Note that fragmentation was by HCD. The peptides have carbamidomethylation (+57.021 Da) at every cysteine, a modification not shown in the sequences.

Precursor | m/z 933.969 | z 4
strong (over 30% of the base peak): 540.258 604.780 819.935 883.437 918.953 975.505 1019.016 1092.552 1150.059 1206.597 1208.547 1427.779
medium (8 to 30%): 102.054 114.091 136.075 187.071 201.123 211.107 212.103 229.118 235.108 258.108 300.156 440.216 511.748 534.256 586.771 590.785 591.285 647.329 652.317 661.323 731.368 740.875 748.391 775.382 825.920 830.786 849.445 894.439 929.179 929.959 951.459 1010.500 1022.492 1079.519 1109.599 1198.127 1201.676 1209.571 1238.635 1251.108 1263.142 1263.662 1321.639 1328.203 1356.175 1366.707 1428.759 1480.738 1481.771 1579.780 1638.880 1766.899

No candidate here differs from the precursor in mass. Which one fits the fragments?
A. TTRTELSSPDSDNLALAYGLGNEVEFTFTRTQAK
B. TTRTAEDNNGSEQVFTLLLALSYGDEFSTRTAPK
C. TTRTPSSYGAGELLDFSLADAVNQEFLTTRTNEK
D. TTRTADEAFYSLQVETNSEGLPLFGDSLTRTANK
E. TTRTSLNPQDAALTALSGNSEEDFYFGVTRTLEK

Candidate C, TTRTPSSYGAGELLDFSLADAVNQEFLTTRTNEK. Compare the matched b and y ions: 0 for A, 1 for B, 30 for C, 0 for D and 1 for E.

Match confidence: 99%
Fragment ions: y6 (748.391); y7 (849.445); y9 (1109.599); y10 (1238.635); y11 (1366.707); y12 (1480.738); y12 2+ (740.875); y13 (1579.780); y14 2+ (825.920); y15 2+ (883.437); y16 2+ (918.953); y17 2+ (975.505); y18 2+ (1019.016); y19 2+ (1092.552); y20 2+ (1150.059); y21 2+ (1206.597); y22 2+ (1263.142); y24 2+ (1356.175); b7 (731.368); b8 (894.439); b9 (951.459); b10 (1022.492); b10 2+ (511.748); b11 (1079.519); b11 2+ (540.258); b12 (1208.547); b12 2+ (604.780); b13 (1321.639); b13 2+ (661.323); b15 2+ (775.382); y18-NH3 2+ (1010.500); b13-H2O 2+ (652.317); internal GE (187.071); internal SL (201.123); internal LD (229.118); internal FS (235.108); internal QE (258.108); internal GEL (300.156); imm. E (102.054); imm. Y (136.075)